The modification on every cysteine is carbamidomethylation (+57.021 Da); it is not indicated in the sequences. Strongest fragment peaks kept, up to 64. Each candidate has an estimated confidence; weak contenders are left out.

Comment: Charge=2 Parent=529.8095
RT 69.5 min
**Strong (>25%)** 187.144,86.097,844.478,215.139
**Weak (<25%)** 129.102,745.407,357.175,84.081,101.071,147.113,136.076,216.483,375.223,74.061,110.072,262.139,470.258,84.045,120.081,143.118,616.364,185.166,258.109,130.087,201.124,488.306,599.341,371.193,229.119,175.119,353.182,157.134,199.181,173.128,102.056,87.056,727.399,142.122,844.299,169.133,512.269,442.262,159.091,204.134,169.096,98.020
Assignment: TLVEQILDK
Estimated probability: 0.99
Molecular formula: C47H83N11O16
Calculated monoisotopic mass: 1057.6019 Da
Precursor error: +2.4 ppm
Explained intensity: 85%
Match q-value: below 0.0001
Protein match: Cys-tRNA(Pro)/Cys-tRNA(Cys) deacylase (IGS65_004535, A0AAX1K4T4)
Location: 10-18
Taxon: Streptococcus mutans
Observed mass: 1057.604 Da
Order taken from the database: T1-L2
Fragment matches: 74.061 a1, 84.045 E-H2O immonium, 84.081 K-NH3 immonium, 86.097 L/I immonium, 101.071 Q immonium, 102.056 E immonium, 129.102 y1-H2O, 130.087 y1-NH3, 147.113 y1, 187.144 a2, 201.124 int(VE-CO), 215.139 b2, 229.119 int(VE), 258.109 int(EQ), 262.139 y2, 353.182 int(EQI-H2O), 357.175 int(VEQ), 371.193 int(EQI), 375.223 y3, 470.258 int(LVEQ), 488.306 y4, 599.341 y5-NH3, 616.364 y5, 727.399 y6-H2O, 745.407 y6, 844.478 y7

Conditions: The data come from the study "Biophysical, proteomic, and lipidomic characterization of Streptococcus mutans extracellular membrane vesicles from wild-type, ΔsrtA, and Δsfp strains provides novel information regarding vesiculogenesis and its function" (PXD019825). The sample comes from Streptococcus mutans serotype C. Sample details: material: cytoplasmic membrane; medium: Terleckyj defined medium; genotype: srtA deletion. Protein cleavage by trypsin. Note that the instrument was Q Exactive HF.